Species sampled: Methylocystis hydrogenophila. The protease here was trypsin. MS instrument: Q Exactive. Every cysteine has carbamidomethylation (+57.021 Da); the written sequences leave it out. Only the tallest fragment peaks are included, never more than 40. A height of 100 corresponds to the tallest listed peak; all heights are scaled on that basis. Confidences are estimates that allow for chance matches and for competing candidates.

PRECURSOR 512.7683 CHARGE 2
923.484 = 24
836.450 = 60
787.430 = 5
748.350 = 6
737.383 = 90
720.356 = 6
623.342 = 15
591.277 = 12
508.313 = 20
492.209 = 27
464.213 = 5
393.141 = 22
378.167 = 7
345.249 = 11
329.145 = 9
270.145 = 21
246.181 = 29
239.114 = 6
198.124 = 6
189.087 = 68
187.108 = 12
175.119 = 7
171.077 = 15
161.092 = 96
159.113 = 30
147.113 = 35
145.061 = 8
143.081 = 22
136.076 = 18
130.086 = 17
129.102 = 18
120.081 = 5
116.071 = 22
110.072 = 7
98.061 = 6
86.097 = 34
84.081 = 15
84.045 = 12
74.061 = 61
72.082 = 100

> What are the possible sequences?
TSVNDYVVK - 99%

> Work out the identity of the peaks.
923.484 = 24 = y(8)
836.450 = 60 = y(7)
787.430 = 5 = unassigned
748.350 = 6 = unassigned
737.383 = 90 = y(6)
720.356 = 6 = y(6)-NH3
623.342 = 15 = y(5)
591.277 = 12 = unassigned
508.313 = 20 = y(4)
492.209 = 27 = int(VNDY)
464.213 = 5 = unassigned
393.141 = 22 = int(NDY)
378.167 = 7 = int(DYV)
345.249 = 11 = y(3)
329.145 = 9 = int(VND)
270.145 = 21 = b(3)-H2O
246.181 = 29 = y(2)
239.114 = 6 = unassigned
198.124 = 6 = unassigned
189.087 = 68 = b(2)
187.108 = 12 = int(SV)
175.119 = 7 = unassigned
171.077 = 15 = b(2)-H2O
161.092 = 96 = a(2)
159.113 = 30 = int(SV-CO)
147.113 = 35 = y(1)
145.061 = 8 = unassigned
143.081 = 22 = unassigned
136.076 = 18 = Y immonium
130.086 = 17 = y(1)-NH3
129.102 = 18 = y(1)-H2O
120.081 = 5 = unassigned
116.071 = 22 = unassigned
110.072 = 7 = unassigned
98.061 = 6 = unassigned
86.097 = 34 = unassigned
84.081 = 15 = K-NH3 immonium
84.045 = 12 = unassigned
74.061 = 61 = a(1)
72.082 = 100 = V immonium

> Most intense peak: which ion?
The identity of the m/z 72.082 peak is V immonium: the immonium ion of valine.

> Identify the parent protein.
2-oxo acid dehydrogenase subunit E2 (F7D13_00240, A0ABX6EEM0, Methylocystis rosea), residues 140 to 148; number of other genes with the same peptide: 1.